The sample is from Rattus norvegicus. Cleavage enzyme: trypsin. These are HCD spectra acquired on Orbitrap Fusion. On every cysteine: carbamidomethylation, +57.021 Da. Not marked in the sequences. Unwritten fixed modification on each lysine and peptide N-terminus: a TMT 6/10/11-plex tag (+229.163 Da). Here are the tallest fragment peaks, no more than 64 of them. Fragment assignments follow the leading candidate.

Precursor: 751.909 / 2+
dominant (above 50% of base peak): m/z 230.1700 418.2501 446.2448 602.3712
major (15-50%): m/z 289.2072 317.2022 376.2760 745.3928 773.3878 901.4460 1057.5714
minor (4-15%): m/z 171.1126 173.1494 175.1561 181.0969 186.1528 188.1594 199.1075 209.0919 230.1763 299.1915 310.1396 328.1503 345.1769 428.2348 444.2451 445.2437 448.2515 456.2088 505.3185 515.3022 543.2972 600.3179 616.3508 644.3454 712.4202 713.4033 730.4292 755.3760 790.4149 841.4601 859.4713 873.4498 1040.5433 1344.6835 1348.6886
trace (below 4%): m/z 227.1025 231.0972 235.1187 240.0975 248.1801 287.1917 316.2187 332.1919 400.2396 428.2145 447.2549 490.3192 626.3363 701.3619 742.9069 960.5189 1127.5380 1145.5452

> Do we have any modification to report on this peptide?
No modifications to list.

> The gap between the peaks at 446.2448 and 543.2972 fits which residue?
Subtraction gives 97.0524, which matches the residue mass of proline (P) (97.0528).

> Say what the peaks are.
y1	376.28
y2	505.32
y3	602.37
y4	730.43
y5	859.47
y6	960.52
y7	1057.57
b1	317.20
b2	446.24
b3	543.30
b4	644.35
b5	773.39
b6	901.45
b8	1127.54
y4-H2O	712.42
y4-NH3	713.40
y5-H2O	841.46
y7-NH3	1040.54
b2-H2O	428.23
b4-H2O	626.34
b5-H2O	755.38
a1	289.21
a2	418.25
a3	515.30
a4	616.35
a5	745.39
a6	873.45
p-H2O^2+	742.91
int PT-CO	171.11
int PT-H2O	181.10
int PT	199.11
int EP-H2O	209.09
int EP	227.10
int TE	231.10
int EPT-H2O	310.14
int EPT	328.15
int PTEQ	456.21
intact tag	230.17

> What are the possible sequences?
SEPTEQPEK
How sure: near certain

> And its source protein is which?
Atlastin-1 (Atl1, Q6PST4), residues 547 to 555.